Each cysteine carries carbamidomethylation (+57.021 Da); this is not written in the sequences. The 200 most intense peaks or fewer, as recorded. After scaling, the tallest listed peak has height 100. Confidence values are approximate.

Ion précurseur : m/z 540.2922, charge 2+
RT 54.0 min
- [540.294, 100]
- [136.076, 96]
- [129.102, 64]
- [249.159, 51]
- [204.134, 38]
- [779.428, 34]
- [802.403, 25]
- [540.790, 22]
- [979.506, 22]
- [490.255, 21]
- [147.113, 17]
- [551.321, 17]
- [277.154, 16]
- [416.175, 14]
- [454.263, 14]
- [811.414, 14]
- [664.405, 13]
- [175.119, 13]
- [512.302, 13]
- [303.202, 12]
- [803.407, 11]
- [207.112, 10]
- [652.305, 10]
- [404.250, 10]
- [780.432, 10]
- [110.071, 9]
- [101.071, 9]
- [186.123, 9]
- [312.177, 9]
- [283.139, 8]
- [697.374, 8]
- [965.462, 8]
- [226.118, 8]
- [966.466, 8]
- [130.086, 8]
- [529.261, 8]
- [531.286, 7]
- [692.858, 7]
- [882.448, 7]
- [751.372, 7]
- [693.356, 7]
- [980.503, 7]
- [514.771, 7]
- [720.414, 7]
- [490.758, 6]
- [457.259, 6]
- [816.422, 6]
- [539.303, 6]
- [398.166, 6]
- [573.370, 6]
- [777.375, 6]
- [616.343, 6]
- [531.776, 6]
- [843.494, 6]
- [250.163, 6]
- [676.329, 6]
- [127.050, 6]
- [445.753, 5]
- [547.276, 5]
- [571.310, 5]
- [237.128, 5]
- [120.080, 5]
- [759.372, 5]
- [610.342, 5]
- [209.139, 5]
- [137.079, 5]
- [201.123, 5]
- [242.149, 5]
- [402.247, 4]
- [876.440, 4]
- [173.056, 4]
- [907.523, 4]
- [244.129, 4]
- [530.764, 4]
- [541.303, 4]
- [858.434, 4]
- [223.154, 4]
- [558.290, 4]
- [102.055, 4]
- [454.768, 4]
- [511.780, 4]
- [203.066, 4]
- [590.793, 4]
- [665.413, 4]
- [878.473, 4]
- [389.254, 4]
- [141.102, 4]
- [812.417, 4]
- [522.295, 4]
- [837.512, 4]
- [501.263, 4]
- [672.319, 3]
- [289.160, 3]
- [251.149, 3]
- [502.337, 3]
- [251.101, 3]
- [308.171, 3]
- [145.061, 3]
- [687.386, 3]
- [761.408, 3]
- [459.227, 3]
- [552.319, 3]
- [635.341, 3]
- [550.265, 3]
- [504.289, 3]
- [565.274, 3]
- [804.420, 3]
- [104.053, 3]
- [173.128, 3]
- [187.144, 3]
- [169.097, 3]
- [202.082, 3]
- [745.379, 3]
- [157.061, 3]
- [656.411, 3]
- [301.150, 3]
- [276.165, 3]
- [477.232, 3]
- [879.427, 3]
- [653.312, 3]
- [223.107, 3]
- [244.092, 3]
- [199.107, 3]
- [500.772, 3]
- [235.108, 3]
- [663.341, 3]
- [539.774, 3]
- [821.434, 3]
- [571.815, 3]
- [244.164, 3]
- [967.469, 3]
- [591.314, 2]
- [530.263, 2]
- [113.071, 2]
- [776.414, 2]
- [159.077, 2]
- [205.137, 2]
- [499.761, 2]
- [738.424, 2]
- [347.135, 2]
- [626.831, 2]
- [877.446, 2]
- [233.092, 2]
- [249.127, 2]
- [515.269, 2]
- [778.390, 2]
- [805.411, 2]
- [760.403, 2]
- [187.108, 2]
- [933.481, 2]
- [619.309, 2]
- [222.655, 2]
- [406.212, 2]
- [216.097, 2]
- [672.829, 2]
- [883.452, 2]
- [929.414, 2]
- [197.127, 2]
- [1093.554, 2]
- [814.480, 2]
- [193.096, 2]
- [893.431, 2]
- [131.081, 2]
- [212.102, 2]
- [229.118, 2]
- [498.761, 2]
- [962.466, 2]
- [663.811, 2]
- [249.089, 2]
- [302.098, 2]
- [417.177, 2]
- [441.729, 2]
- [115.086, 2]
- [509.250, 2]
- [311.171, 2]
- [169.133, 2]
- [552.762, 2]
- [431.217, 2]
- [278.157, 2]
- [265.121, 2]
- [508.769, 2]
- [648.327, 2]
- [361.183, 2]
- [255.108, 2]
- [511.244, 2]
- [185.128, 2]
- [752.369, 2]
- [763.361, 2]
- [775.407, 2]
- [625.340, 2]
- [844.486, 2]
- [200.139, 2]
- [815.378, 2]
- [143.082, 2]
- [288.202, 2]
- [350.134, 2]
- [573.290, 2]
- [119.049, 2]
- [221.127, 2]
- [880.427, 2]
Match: GDKDIFTVGK
Probability: 99%
Elemental formula: C48H78N12O16
Theoretical neutral mass: 1078.5659 Da
Explained intensity: 29%
Backbone bonds with an ion: 9 of 9
Measured neutral mass: 1078.570 Da
Residues the ladder does not order: none
Labelled peaks: 129.102 is y1-18, 204.134 is y2, 779.428 is y7, 147.113 is y1, 551.321 is y5, 416.175 is b4, 454.263 is y8^2, 664.405 is y6, 303.202 is y3, 404.250 is y4, 780.432 is y7+i, 186.123 is y2-18, 283.139 is b3-18, 130.086 is y1-17, 529.261 is b5, 531.286 is p-18^2, 398.166 is b4-18, 777.375 is b7, 531.776 is p-17^2, 676.329 is b6, 445.753 is y8-17^2, 120.080 is immonium F, 759.372 is b7-18, 876.440 is b8, 173.056 is b2, 907.523 is y8, 858.434 is b8-18, 454.768 is y8^2+i, 511.780 is y9^2, 665.413 is y6+i, 501.263 is a5, 145.061 is a2, 552.319 is y5+i, 301.150 is b3, 276.165 is y5^2, 477.232 is int. DIFT, 530.263 is b5+i, 205.137 is y2+i, 877.446 is b8+i, 187.108 is y2-17, 417.177 is b4+i
Probable second peptide in the scan: YLYSNPANSAHLNR/3 at m/z 540.60, with 175.119 is y1, 277.154 is b2, 289.160 is y2, 402.247 is y3, 539.303 is y4, 610.342 is y5, 697.374 is y6, 811.414 is y7, 882.448 is y8, 979.506 is y9, 1093.554 is y10

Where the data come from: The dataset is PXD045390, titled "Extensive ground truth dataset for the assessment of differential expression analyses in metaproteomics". Digestion enzyme: trypsin. Fragmentation was carried out by HCD, with Orbitrap Exploris 480 as the instrument.